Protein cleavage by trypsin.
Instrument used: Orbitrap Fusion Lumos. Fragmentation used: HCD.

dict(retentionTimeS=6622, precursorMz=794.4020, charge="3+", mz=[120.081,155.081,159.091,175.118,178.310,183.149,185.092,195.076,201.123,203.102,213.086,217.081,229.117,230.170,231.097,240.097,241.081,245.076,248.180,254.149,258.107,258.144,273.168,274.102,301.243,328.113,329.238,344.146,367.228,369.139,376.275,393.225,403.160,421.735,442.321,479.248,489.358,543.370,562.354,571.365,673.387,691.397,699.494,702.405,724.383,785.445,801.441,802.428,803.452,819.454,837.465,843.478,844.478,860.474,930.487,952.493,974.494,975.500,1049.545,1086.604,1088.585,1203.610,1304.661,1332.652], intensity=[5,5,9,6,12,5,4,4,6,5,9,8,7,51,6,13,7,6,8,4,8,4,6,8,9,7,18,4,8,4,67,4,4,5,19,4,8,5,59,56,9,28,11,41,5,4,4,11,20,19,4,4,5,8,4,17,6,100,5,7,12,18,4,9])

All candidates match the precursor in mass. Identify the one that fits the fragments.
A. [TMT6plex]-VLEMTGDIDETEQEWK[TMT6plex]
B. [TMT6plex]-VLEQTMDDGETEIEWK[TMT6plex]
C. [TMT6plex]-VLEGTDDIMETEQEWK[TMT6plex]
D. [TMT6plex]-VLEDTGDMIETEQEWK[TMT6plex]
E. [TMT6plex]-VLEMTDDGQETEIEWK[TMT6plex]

[TMT6plex]-VLEMTGDIDETEQEWK[TMT6plex], option A.

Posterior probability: 99%
Peak identities: [(975.50, "b7"), (376.28, "y1"), (562.35, "y2"), (571.37, "b3"), (230.17, "cleaved tag"), (702.41, "b4"), (691.40, "y3"), (803.45, "b5"), (442.32, "b2"), (819.45, "y4"), (329.24, "b1"), (1203.61, "b9"), (240.10, "internal EQ-H2O"), (1088.59, "b8"), (802.43, "y4-NH3"), (213.09, "internal ET-H2O"), (159.09, "W immonium"), (301.24, "a1"), (673.39, "y3-H2O"), (1332.65, "b10"), (258.11, "internal EQ"), (860.47, "b6"), (274.10, "internal TGD"), (217.08, "internal DE-CO"), (229.12, "internal DI"), (231.10, "internal ET"), (273.17, "y2-NH3++"), (245.08, "internal DE"), (201.12, "internal DI-CO"), (543.37, "a3"), (203.10, "internal ET-CO"), (1049.55, "y6"), (930.49, "y5-H2O"), (1304.66, "a10"), (344.15, "internal DID"), (801.44, "y4-H2O"), (785.45, "b5-H2O")]